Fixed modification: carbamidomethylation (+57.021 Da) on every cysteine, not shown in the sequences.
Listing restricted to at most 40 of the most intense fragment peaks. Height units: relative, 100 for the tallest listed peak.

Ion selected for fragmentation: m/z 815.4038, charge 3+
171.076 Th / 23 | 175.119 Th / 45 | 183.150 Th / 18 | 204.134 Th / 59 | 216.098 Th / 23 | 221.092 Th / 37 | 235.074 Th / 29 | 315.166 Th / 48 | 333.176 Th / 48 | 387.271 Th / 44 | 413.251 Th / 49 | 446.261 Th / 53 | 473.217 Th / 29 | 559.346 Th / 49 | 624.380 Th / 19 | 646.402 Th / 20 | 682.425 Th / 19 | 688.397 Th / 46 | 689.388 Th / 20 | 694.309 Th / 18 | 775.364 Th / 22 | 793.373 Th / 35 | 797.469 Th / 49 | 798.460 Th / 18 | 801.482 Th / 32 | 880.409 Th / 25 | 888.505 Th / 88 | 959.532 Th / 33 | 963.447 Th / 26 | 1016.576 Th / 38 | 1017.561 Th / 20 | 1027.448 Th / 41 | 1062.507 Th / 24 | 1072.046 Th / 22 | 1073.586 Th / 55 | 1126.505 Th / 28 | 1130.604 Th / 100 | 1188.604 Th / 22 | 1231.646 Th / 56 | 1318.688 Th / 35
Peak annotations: 204.134 = y2 +GK, 333.176 = y3 +E, 446.261 = y4 +L, 559.346 = y5 +L, 688.397 = y6 +E, 801.482 = y7 +L, 888.505 = y8 +S, 959.532 = y9 +A, 1016.576 = y10 +G, 1073.586 = y11 +G, 1130.604 = y12 +G, 1231.646 = y13 +T, 1318.688 = y14 +S, 221.092 = b2 +YG, 694.309 = b6, 793.373 = b7 +V, 880.409 = b8 +S, 1027.448 = b9 +M[Oxidation], 1126.505 = b10 +V, 315.166 = y3-18, 775.364 = b7-18, 963.447 = b9-64, 1062.507 = b10-64, 216.098 = TGG internal, 235.074 = SM[Oxidation] internal
Proposed peptides:
#1 YGTEDKVSM[Oxidation]VSTGGGASLELLEGK, probability 99%
Chemical formula: C103H170N26O40S | Theoretical neutral mass: 2443.1788 Da | Error: +4.4 ppm | Matched intensity: 71% | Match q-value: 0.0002 | Source protein: Phosphoglycerate kinase (DPMN_103136, A0A9D4H9A4) | Residues whose order the peaks leave open: Y1-G2, T3-K6, G23-K24

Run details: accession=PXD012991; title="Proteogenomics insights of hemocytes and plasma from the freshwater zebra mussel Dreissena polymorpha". The specimen is from Dreissena polymorpha. Protease: trypsin. These spectra were measured on Q Exactive.